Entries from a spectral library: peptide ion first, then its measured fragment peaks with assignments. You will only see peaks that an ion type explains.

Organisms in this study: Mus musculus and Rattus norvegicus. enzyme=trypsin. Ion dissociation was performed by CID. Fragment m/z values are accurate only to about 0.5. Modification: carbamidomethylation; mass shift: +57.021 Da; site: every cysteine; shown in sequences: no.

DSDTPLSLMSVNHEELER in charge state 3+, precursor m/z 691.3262
419.12, 85 [b4]
556.82, 40 [y9++]
613.63, 80 [y10-H2O++ or y10-NH3++]
618.07, 121 [y16-H2O+++]
722.54, 114 [y12++]
778.99, 57 [y13++]
827.56, 999 [y14++]
878.11, 166 [y15++]
926.66, 87 [y7 or y16-H2O++]
935.59, 235 [y16++]
Match confidence: confident, 99%

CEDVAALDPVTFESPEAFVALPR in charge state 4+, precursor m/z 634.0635
272.12, 216 [y2]
385.23, 368 [y3]
456.32, 999 [y4]
457.34, 111 [y4 isotope]
486.10, 315 [b4-H2O or b9++]
500.38, 231 [y9++]
555.35, 330 [y5]
556.37, 80 [y5 isotope]
575.22, 132 [b5]
586.30, 201 [b11++]
646.25, 288 [b6]
647.28, 148 [b6 isotope]
682.02, 288 [y12++]
702.40, 214 [y6]
703.35, 100 [y6 isotope]
715.48, 75 [b13-H2O++]
732.56, 410 [y13++]
759.38, 284 [b7]
768.07, 106 [b14++]
830.65, 817 [y15++]
874.34, 624 [b8]
875.35, 123 [b8 isotope]
1070.42, 98 [b10]
Match confidence: confident, 99%

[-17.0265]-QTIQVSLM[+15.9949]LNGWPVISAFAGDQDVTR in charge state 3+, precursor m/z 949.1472
454.22, 190 [b4]
490.18, 118 [y4]
553.30, 248 [b5]
618.30, 72 [y5]
640.42, 104 [b6 or y12++]
733.35, 261 [y6]
735.39, 120 [b7-H2O]
784.40, 105 [b14++]
790.36, 999 [y7]
791.41, 325 [y7 isotope]
831.61, 124 [y15++ or b15-H2O++]
861.38, 352 [y8]
862.42, 148 [y8 isotope]
900.48, 161 [b8]
901.53, 113 [b8 isotope]
910.66, 147 [b17-H2O++]
917.25, 202 [y17++]
973.74, 108 [y18++]
993.36, 112 [b18++]
1008.55, 306 [y9]
1009.45, 129 [y9 isotope]
1013.65, 112 [b9]
1047.46, 127 [y19++]
1048.10, 109 [b20-H2O++]
1079.57, 121 [y10]
1114.49, 81 [b21++]
1127.75, 75 [b10]
1166.43, 198 [y11]
1184.53, 154 [b11]
1370.75, 196 [b12]
1475.87, 198 [y14]
1476.78, 81 [y14 isotope]
Match confidence: confident, 99%

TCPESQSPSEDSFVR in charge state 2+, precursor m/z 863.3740
508.26, 43 [y4]
623.35, 23 [y5]
703.24, 31 [b6]
723.88, 154 [y13-H2O++]
732.86, 999 [y13++]
752.42, 40 [y6]
772.23, 30 [b7-H2O]
790.33, 28 [b7]
812.90, 35 [y14++]
936.47, 304 [y8]
1023.49, 299 [y9]
1151.65, 40 [y10]
1218.52, 14 [b11]
1238.60, 111 [y11]
1464.68, 210 [y13]
Match confidence: confident, 99%